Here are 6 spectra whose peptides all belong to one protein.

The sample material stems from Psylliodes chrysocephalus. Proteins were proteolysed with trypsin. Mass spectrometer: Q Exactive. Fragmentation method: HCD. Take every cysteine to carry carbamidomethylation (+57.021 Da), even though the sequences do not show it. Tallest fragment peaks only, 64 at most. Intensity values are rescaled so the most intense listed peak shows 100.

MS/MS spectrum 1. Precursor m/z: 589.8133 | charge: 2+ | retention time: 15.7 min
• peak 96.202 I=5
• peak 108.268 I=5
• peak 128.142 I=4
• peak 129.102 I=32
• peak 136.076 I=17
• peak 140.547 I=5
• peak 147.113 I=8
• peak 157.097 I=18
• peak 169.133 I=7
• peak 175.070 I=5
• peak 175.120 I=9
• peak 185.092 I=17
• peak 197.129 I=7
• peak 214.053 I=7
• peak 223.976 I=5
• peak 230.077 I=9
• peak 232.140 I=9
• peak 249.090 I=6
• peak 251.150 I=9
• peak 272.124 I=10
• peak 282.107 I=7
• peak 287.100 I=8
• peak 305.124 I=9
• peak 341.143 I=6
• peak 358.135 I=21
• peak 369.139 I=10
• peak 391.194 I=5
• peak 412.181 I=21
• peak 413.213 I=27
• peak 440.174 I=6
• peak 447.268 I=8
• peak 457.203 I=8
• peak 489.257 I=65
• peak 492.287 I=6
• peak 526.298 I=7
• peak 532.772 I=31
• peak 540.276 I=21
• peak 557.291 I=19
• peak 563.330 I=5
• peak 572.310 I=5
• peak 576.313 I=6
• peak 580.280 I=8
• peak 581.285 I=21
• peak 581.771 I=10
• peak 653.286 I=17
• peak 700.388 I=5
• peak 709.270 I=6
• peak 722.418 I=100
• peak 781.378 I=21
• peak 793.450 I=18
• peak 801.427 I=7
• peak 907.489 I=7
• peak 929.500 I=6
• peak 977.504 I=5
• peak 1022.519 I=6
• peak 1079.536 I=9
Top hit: VGDNAPVIHEK, secure
Assigned peaks:
- 722.418: y6
- 129.102: a2
- 413.213: y3
- 358.135: int GDNA
- 540.276: y10^2
- 157.097: b2
- 793.450: y7
- 369.139: b4-17
- 272.124: b3
- 1079.536: y10
- 287.100: int GDN
- 447.268: int PVIH
- 457.203: b5
- 147.113: y1
- 907.489: y8
- 526.298: y4
- 440.174: b5-17
- 1022.519: y9
- 576.313: int PVIHE

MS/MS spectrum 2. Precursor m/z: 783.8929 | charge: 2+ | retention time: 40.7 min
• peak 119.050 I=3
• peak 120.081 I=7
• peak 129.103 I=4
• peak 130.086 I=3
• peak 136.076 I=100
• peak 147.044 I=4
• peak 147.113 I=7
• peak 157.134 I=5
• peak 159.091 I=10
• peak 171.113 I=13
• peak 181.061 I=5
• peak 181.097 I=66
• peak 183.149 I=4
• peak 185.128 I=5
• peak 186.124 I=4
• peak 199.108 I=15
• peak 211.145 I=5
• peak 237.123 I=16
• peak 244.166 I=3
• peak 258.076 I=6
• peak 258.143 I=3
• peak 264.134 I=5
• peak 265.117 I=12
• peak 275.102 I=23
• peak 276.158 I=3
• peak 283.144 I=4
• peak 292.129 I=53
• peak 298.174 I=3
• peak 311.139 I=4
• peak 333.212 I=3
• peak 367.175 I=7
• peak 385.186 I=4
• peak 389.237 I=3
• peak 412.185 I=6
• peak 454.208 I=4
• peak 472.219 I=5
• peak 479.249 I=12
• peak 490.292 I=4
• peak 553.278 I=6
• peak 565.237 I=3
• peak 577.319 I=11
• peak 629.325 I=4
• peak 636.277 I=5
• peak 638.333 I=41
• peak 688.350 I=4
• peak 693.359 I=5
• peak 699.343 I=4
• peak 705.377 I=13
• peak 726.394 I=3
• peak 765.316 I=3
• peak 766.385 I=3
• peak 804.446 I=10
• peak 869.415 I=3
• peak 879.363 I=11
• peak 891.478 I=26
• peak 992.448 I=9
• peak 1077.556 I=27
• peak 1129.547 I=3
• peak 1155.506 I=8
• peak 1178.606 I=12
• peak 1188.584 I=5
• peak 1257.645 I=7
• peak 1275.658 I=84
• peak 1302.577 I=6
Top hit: YQPTWSVQSTLEK, secure
Assigned peaks:
- 136.076: imm. Y
- 1275.658: y11
- 181.097: int PT-18
- 292.129: b2
- 638.333: y11^2
- 1077.556: y9
- 891.478: y8
- 275.102: b2-17
- 199.108: int PT
- 705.377: y6
- 171.113: int PT-28
- 1178.606: y10
- 577.319: y5
- 159.091: imm. W
- 804.446: y7
- 147.113: y1
- 367.175: int PTW-18
- 1257.645: y11-18
- 264.134: a2
- 472.219: b4-18
- 693.359: y12-18^2
- 385.186: int PTW
- 629.325: y11-18^2
- 688.350: y6-17
- 129.103: y1-18
- 699.343: int PTWSVQ
- 490.292: y4
- 130.086: y1-17
- 276.158: y2
- 258.143: y2-18
- 389.237: y3

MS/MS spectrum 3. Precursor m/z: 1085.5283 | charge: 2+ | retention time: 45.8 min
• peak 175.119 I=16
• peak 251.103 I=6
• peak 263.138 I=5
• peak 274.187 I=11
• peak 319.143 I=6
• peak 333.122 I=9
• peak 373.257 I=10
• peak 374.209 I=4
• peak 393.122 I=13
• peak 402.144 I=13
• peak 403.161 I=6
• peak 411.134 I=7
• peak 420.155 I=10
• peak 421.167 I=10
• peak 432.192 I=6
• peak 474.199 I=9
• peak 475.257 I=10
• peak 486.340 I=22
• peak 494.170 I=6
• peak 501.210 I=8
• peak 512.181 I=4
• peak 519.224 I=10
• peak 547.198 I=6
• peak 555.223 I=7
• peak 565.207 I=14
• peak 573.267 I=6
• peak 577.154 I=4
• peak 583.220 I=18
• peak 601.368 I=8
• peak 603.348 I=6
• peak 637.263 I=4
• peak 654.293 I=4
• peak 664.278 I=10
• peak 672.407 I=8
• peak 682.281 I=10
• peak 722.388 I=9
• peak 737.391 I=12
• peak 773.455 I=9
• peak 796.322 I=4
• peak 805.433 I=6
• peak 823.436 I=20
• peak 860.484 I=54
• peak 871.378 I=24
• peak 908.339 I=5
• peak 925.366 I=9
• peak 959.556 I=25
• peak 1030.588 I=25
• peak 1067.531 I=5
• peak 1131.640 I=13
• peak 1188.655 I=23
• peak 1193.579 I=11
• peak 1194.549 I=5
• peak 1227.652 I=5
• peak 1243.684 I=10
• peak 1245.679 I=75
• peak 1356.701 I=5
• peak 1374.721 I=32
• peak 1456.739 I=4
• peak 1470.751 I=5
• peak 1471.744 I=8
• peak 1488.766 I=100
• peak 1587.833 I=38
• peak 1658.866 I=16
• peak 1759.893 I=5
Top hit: YSCTAVNEGGTAVSTADLVVR, secure
Assigned peaks:
- 1488.766: y15
- 1245.679: y13
- 860.484: y8
- 1587.833: y16
- 1374.721: y14
- 959.556: y9
- 1030.588: y10
- 1188.655: y12
- 486.340: y4
- 583.220: b5
- 1658.866: y17
- 175.119: y1
- 565.207: b5-18
- 1131.640: y11
- 393.122: b3-18
- 274.187: y2
- 420.155: int SCTA
- 664.278: b6-18
- 373.257: y3
- 682.281: b6
- 773.455: y7
- 333.122: int CTA
- 925.366: b8
- 1471.744: y15-17
- 601.368: y5
- 672.407: y6
- 555.223: a5
- 411.134: b3
- 251.103: b2
- 432.192: int CTAV
- 494.170: b4-18
- 1470.751: y15-18
- 1759.893: y18
- 1356.701: y14-18
- 1227.652: y13-18
- 908.339: b8-17
- 654.293: a6
- 796.322: b7
- 512.181: b4

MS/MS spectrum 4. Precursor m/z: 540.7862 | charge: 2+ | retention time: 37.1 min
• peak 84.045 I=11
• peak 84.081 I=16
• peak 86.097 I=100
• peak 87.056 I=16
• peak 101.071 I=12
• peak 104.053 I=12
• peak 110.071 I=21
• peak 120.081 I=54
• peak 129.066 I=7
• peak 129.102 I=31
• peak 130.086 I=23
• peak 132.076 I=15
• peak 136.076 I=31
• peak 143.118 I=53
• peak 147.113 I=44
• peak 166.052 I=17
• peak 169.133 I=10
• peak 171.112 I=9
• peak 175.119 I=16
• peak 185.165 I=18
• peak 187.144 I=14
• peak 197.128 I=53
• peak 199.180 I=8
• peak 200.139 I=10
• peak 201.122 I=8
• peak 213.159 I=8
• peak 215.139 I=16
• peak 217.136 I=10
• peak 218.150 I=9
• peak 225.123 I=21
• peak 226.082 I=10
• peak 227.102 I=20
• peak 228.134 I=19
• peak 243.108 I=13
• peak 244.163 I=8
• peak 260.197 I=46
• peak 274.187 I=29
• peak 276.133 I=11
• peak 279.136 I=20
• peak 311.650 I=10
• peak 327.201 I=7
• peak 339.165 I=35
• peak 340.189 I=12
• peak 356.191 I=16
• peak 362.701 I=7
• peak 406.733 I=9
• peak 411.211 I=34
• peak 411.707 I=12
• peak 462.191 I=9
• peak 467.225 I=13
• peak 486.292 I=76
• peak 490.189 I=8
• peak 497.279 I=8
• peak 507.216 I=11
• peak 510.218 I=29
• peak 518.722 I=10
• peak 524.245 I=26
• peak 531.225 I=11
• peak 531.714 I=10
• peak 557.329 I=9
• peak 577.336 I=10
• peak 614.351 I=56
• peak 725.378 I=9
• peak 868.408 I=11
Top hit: (pyro)-QLNQGAPEIK, secure
Assigned peaks:
- 86.097: imm. L/I
- 486.292: y4
- 614.351: y6
- 197.128: a2
- 260.197: y2
- 147.113: y1
- 339.165: b3
- 129.102: y1-18
- 524.245: b5
- 130.086: y1-17
- 225.123: b2
- 227.102: int PE
- 228.134: int LN
- 84.081: imm. K-17
- 356.191: int LNQ
- 87.056: imm. N
- 467.225: b4
- 243.108: int NQ
- 101.071: imm. Q
- 340.189: int PEI
- 507.216: b5-17
- 84.045: a1
- 200.139: int LN-28
- 557.329: y5
- 725.378: y7-17
- 129.066: int GA
- 362.701: y7-18^2

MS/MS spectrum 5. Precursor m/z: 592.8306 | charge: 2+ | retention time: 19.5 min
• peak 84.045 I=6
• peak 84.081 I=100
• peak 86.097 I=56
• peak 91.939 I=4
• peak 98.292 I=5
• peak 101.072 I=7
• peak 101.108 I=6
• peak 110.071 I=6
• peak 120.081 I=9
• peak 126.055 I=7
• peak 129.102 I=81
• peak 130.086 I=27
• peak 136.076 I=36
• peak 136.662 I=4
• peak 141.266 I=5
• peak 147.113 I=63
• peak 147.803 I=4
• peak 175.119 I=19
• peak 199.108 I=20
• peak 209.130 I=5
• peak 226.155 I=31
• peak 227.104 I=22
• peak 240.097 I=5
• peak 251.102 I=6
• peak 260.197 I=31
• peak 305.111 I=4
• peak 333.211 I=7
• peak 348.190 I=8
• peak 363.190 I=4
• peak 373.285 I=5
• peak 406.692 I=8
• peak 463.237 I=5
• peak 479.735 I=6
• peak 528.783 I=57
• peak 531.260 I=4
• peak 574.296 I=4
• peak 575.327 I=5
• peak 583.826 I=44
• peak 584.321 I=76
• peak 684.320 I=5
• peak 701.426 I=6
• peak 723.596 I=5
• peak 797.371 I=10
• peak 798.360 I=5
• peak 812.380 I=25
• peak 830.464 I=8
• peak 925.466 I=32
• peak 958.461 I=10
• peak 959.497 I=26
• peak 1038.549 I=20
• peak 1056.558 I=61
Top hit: KPEEAEQLLK, secure
Assigned peaks:
- 84.081: imm. K-17
- 129.102: y1-18
- 584.321: precursor-17^2
- 147.113: y1
- 1056.558: y9
- 528.783: y9^2
- 86.097: imm. L/I
- 583.826: precursor-18^2
- 925.466: b8
- 260.197: y2
- 226.155: b2
- 130.086: y1-17
- 959.497: y8
- 812.380: b7
- 227.104: int PE
- 199.108: int PE-28
- 1038.549: b9
- 406.692: b7^2
- 830.464: y7
- 101.072: imm. Q
- 84.045: imm. E-18
- 101.108: a1
- 701.426: y6
- 209.130: b2-17
- 684.320: b6
- 463.237: b8^2
- 373.285: y3

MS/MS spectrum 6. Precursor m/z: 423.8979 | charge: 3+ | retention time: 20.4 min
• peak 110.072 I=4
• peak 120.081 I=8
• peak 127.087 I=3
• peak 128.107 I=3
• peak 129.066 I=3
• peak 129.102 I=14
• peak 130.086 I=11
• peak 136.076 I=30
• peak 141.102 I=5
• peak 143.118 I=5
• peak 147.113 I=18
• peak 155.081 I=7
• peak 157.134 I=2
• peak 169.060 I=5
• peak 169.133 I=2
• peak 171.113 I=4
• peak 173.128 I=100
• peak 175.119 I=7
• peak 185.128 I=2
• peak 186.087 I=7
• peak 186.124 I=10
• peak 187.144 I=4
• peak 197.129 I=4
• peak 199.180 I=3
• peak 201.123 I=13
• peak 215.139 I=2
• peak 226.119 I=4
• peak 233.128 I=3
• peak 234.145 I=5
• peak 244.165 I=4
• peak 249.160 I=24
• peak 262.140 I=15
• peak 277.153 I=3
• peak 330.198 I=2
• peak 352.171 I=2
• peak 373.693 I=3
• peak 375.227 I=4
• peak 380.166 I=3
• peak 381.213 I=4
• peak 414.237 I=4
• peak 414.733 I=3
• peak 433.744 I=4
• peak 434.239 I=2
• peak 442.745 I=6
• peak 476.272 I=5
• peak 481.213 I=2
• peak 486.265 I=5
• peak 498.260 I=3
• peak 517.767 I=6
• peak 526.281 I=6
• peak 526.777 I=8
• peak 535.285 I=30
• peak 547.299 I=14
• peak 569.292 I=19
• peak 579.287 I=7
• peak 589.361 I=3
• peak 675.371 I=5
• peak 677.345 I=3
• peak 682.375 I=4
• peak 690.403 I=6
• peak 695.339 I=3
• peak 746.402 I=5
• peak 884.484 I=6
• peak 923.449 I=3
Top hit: SLGQGHTLTIDK, secure
Assigned peaks:
- 173.128: a2
- 535.285: y10^2
- 147.113: y1
- 262.140: y2
- 129.102: y1-18
- 201.123: b2
- 130.086: y1-17
- 526.777: y10-17^2
- 186.087: int GQ
- 526.281: y10-18^2
- 884.484: y8
- 690.403: y6
- 442.745: y8^2
- 143.118: int LG-28
- 476.272: y4
- 110.072: imm. H
- 187.144: int TL-28
- 414.237: y7^2
- 197.129: int TL-18
- 171.113: int LG
- 375.227: y3
- 433.744: y8-18^2
- 498.260: y9-17^2
- 589.361: y5
- 380.166: int GQGH
- 215.139: int TL

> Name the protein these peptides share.
Ig-like domain-containing protein (PSYICH_LOCUS13317, A0A9P0D3B4).